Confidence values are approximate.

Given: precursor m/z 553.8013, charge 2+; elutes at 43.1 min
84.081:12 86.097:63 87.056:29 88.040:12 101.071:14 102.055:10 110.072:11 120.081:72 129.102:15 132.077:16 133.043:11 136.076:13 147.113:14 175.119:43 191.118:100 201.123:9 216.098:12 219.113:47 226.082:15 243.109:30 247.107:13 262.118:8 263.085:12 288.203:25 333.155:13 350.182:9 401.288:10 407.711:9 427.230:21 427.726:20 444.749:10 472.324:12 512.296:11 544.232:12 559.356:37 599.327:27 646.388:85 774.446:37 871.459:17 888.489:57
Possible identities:
- AFNQSSALIR, probability 0.99
Mods: none
Elemental formula: C48H79N15O15
Monoisotopic mass: 1105.5880 Da
Precursor mass error: +0.0 ppm
Matched intensity: 73%
Backbone bonds with an ion: 8 of 9
From protein: Zinc finger protein 397 (ZNF397, Q8NF99)
Residues: 349-358
Taxon: Homo sapiens
Order taken from the database: A1-F2
Fragment ions:
m/z 191.118: a2
m/z 646.388: y6
m/z 120.081: imm(F)
m/z 86.097: imm(L/I)
m/z 888.489: y8
m/z 219.113: b2
m/z 175.119: y1
m/z 774.446: y7
m/z 559.356: y5
m/z 243.109: internal NQ
m/z 87.056: imm(N)
m/z 288.203: y2
m/z 871.459: y8-NH3
m/z 101.071: imm(Q)
m/z 333.155: b3
m/z 472.324: y4
m/z 216.098: internal QS
m/z 444.749: y8 2+
m/z 401.288: y3
m/z 262.118: internal FN

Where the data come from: The sample material stems from Homo sapiens. Digested with trypsin. Fragmented using HCD.